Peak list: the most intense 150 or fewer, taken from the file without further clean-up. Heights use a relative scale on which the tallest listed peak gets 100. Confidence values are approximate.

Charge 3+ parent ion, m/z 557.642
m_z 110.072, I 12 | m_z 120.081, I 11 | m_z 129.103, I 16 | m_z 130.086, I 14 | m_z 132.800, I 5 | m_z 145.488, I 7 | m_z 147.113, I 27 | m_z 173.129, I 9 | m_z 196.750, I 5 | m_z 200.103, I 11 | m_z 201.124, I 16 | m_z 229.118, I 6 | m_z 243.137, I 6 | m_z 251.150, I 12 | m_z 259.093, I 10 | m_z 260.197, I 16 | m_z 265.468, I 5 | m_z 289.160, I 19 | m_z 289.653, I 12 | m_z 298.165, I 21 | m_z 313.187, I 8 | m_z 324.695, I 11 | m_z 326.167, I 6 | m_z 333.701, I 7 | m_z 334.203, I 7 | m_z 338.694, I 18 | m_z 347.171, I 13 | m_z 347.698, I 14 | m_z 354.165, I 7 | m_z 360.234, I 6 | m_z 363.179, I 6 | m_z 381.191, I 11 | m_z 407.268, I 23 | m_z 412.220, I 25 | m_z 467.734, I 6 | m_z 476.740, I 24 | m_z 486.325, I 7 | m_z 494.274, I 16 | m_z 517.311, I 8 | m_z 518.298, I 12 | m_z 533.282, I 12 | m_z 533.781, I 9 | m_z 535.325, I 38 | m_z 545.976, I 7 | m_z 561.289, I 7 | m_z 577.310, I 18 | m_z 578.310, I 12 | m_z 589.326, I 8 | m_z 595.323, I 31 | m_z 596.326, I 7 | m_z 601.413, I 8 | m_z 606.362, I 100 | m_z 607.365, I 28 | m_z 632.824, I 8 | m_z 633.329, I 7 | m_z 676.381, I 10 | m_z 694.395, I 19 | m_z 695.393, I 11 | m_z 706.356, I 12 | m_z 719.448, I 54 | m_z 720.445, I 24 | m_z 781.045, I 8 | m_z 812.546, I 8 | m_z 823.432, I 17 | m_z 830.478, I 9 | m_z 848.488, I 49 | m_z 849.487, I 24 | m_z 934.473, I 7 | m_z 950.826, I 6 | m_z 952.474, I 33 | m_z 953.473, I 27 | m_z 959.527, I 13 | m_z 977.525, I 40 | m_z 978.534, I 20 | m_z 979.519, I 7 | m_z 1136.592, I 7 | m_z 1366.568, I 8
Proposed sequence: KDHLTVEELAQFLK
ID confidence: near certain, 99%
Mods: none; Theoretical neutral mass: 1669.9039 Da; Bonds covered: 11 of 13; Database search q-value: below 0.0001; From protein: 1-phosphatidylinositol 4,5-bisphosphate phosphodiesterase eta-1 (PLCH1, Q4KWH8); Position in protein: 228-241; Species: Homo sapiens; Neutral mass: 1669.904 Da
What each peak is: immonium H = 110.072 | immonium F = 120.081 | y1-H2O = 129.103 | y1-NH3 = 130.086 | y1 = 147.113 | internal-TV-CO = 173.129 | internal-AQ = 200.103 | internal-TV = 201.124 | internal-VE = 229.118 | internal-EL = 243.137 | internal-HL = 251.150 | internal-EE = 259.093 | y2 = 260.197 | b5-H2O++ = 289.160 | b5-NH3++ = 289.653 | b5++ = 298.165 | internal-LAQ = 313.187 | b6-H2O++ = 338.694 | internal-AQF = 347.171 | b6++ = 347.698 | y6++ = 360.234 | b3-H2O = 363.179 | b3 = 381.191 | y3 = 407.268 | b7++ = 412.220 | b8-H2O++ = 467.734 | b8++ = 476.740 | b4 = 494.274 | y4-H2O = 517.311 | y4-NH3 = 518.298 | b9++ = 533.282 | b9++ isotope = 533.781 | y4 = 535.325 | b5-H2O = 577.310 | b5-H2O isotope = 578.310 | y10++ = 589.326 | b5 = 595.323 | b5 isotope = 596.326 | y5 = 606.362 | y5 isotope = 607.365 | b11++ = 632.824 | b11++ isotope = 633.329 | b6-H2O = 676.381 | b6 = 694.395 | b6 isotope = 695.393 | b12++ = 706.356 | y6 = 719.448 | y6 isotope = 720.445 | b7 = 823.432 | y7-H2O = 830.478 | y7 = 848.488 | y7 isotope = 849.487 | b8-H2O = 934.473 | b8 = 952.474 | b8 isotope = 953.473 | y8-H2O = 959.527 | y8 = 977.525 | y8 isotope = 978.534 | b10 = 1136.592

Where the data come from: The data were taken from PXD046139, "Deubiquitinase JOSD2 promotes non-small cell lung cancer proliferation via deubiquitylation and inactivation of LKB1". Sample species: Homo sapiens. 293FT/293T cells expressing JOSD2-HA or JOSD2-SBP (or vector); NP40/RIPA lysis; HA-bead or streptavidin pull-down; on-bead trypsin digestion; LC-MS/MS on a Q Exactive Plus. Conditions of this sample: material: cell lysate affinity pull-down. Protease for the digest: trypsin. Acquired on Q Exactive Plus with HCD.